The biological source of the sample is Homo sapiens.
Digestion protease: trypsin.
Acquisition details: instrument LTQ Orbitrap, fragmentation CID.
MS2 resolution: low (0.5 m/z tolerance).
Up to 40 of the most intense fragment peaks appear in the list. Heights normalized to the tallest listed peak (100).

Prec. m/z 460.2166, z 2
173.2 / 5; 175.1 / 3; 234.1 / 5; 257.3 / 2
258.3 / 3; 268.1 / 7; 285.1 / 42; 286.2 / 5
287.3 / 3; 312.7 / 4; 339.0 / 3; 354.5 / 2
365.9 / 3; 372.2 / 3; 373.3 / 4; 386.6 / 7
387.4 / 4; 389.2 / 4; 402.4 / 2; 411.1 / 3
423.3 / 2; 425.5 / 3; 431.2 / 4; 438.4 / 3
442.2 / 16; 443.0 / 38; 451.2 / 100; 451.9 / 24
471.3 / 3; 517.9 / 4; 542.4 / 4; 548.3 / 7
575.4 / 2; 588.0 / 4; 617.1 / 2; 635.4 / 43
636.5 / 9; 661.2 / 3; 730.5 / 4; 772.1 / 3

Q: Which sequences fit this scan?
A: FHSMNQR
Conf.: 98%

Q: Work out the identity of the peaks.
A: 451.2: precursor-H2O^2; 635.4: y5; 285.1: b2; 636.5: y5 13C; 548.3: y4; 175.1: y1; 372.2: b3; 257.3: a2

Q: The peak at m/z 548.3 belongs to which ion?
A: The annotation at m/z 548.3 is y4, which stands for the last 4 residues (MNQR), charge 1+.

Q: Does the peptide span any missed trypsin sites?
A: No site was missed.

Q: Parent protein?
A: Epidermal growth factor receptor kinase substrate 8-like protein 2 (EPS8L2, Q9H6S3), residues 704 to 710.

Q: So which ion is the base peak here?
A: m/z 451.2 = precursor-H2O^2; the whole peptide after loss of water.